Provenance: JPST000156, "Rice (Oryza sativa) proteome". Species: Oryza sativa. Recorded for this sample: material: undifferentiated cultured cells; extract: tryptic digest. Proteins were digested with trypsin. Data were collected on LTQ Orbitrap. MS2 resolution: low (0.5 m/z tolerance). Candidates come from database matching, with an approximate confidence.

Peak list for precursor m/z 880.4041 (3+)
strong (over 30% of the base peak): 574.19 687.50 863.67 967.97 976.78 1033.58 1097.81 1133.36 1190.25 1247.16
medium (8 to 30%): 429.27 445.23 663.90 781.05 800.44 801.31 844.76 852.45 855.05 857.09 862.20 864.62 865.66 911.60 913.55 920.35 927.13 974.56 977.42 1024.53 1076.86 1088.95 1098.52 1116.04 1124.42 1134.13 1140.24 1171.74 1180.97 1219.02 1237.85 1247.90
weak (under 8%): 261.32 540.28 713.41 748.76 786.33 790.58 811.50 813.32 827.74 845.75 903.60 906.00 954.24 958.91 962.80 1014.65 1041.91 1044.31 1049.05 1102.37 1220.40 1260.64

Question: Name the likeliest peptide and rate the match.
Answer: AVC[+57.0215]C[+57.0215]MHMGSFDEAETLLLEALNK (confidence 99%)

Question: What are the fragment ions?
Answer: 1190.25 (b(21)^2); 1033.58 (b(18)^2); 1097.81 (b(19)^2); 1133.36 (b(20)^2); 1247.16 (b(22)^2); 976.78 (b(17)^2); 574.19 (y(5)); 863.67 (b(15)^2); 687.50 (y(6)); 967.97 (b(17)-H2O^2); 913.55 (y(8)); 800.44 (y(7)); 911.60 (b(16)-H2O^2); 445.23 (y(4)); 920.35 (b(16)^2); 1088.95 (b(19)-H2O^2); 1180.97 (b(21)-H2O^2); 801.31 (y(7) isotope); 1024.53 (b(18)-H2O^2); 1124.42 (b(20)-H2O^2); 855.05 (b(15)-H2O^2); 813.32 (b(14)^2); 748.76 (b(13)^2); 713.41 (b(12)^2); 1014.65 (y(9))

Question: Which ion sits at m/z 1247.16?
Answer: The annotation at m/z 1247.16 is b(22)^2, which stands for the first 22 residues (AVCCMHMGSFDEAETLLLEALN), charge 2+.